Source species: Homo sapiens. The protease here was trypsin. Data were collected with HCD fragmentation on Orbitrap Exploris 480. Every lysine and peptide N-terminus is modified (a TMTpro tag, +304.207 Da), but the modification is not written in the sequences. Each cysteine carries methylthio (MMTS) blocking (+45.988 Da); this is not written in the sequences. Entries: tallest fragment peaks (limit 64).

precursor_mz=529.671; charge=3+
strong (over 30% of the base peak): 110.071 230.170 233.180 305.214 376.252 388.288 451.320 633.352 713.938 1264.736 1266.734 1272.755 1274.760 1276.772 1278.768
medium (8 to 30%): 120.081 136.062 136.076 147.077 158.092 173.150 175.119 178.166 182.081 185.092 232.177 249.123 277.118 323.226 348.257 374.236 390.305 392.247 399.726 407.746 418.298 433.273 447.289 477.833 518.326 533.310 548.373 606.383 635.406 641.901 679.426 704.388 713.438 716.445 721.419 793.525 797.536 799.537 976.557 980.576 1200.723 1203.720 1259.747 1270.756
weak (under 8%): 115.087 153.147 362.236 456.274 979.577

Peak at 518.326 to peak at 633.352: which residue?
The spacing of 115.026 matches aspartate (D), whose residue mass is 115.027.

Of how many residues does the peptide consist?
Peptide length = 7 residues.

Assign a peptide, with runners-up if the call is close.
1. AAADAKK (98%)

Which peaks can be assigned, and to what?
451.320 = y1 +K; 477.833 = y3++ +AK; 606.383 = y6++ +AAD; 376.252 = b1 +A; 447.289 = b2 +A; 518.326 = b3 +A; 633.352 = b4 +D; 704.388 = b5 +A; 348.257 = a1; 305.214 = cleaved tag

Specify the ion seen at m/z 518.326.
The ion b3 accounts for m/z 518.326: the first 3 residues (AAA), charge 1+.

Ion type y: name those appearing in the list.
y1, y3 and y6.